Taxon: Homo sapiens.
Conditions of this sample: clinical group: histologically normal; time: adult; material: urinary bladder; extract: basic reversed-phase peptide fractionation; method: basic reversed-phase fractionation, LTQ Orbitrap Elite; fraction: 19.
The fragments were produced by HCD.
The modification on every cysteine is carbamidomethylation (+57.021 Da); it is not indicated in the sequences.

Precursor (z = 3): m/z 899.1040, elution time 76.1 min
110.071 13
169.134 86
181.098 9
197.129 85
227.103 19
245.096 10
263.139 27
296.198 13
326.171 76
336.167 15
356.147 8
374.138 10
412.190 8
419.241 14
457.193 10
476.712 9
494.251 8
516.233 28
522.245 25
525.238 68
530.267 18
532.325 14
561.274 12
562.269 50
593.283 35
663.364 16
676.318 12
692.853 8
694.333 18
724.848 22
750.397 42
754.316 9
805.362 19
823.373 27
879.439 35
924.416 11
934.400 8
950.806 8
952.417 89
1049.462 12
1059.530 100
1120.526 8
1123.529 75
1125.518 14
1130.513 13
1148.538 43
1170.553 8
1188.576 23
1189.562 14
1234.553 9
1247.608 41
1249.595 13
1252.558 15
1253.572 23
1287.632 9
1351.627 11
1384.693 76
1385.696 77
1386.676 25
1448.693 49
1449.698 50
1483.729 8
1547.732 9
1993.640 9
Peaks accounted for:
y9-CH4SO: 1059.530
b8: 952.417
int(PV-CO): 169.134
int(PV): 197.129
y12-CH4SO isotope: 1385.696
y12-CH4SO: 1384.693
int(EPV): 326.171
y9: 1123.529
b9 2+: 525.238
y12 isotope: 1449.698
y9 2+: 562.269
y12: 1448.693
b10: 1148.538
y6: 750.397
b11: 1247.608
b5: 593.283
y7: 879.439
b9-H2O 2+: 516.233
b7: 823.373
y2: 263.139
b4: 522.245
y10-CH4SO: 1188.576
y12 2+: 724.848
int(EP): 227.103
b7-H2O: 805.362
y9-CH4SO 2+: 530.267
b6: 694.333
y5: 663.364
b3: 336.167
y4: 532.325
y3: 419.241
int(PVV): 296.198
imm H: 110.071
b9: 1049.462
y11 2+: 676.318
y11: 1351.627
a8: 924.416
int(EPM(ox)): 374.138
int(TEEP): 457.193
int(PM(ox)): 245.096
b8 2+: 476.712
b2-H2O: 181.098
y10-H2O: 1234.553
y12-CH4SO 2+: 692.853
b7 2+: 412.190
a4: 494.251
int(EEP): 356.147
b8-H2O: 934.400
What it could be:
1. PTHWATEEPVVPVEPM(ox)ESMLRPF 99%
Modifications: oxidation on M16
Molecular formula: C122H183N29O36S2
Calculated mass: 2694.2822 Da
Share of listed intensity explained: 89%
Neutral mass: 2694.290 Da